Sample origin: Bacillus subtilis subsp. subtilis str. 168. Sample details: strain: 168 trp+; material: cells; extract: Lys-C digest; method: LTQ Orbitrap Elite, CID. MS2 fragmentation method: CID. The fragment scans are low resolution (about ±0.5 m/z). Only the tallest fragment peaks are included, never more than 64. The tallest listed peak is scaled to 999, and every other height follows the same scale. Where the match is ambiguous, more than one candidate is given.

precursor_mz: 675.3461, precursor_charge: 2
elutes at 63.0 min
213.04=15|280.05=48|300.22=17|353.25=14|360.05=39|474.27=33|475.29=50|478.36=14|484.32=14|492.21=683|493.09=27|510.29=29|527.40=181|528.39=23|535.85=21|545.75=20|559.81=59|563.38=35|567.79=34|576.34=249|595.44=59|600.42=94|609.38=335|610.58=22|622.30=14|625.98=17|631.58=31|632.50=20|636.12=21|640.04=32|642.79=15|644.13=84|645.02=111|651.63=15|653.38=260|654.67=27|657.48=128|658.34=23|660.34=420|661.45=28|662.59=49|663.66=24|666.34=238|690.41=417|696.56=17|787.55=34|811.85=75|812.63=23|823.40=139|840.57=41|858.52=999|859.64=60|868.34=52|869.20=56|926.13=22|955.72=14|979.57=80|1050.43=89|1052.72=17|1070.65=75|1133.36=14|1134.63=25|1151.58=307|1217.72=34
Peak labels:
- y2+, 280.05
- y4+, 492.21
- y5+, 563.38
- y6+, 660.34
- y7+, 823.40
- y8+, 979.57
- y9+, 1050.43
- y10+, 1151.58
- y10++, 576.34
- b3+, 300.22
- b5+, 527.40
- b6+, 690.41
- b7+, 787.55
- b8+, 858.52
- b10+, 1070.65
- b11+, 1217.72
- b11++, 609.38
- y4-H2O+, 474.27
- y4-NH3+, 475.29
- y10-NH3+, 1134.63
- b4-H2O+, 353.25
- b5-NH3+, 510.29
- b8-H2O+, 840.57
- b11-H2O++, 600.42
- precursor-H2O++, 666.34
- y4+ M+1, 493.09
- b5+ M+1, 528.39
- y6+ M+1, 661.45
- b8+ M+1, 859.64
Best match: VVTARYPAPDFN (99%)
Chemical formula: C62H92N16O18 | Matched intensity: 77% | Organism: Bacillus subtilis | Neutral mass: 1348.678 Da | Stretches of unproven order: P9-D10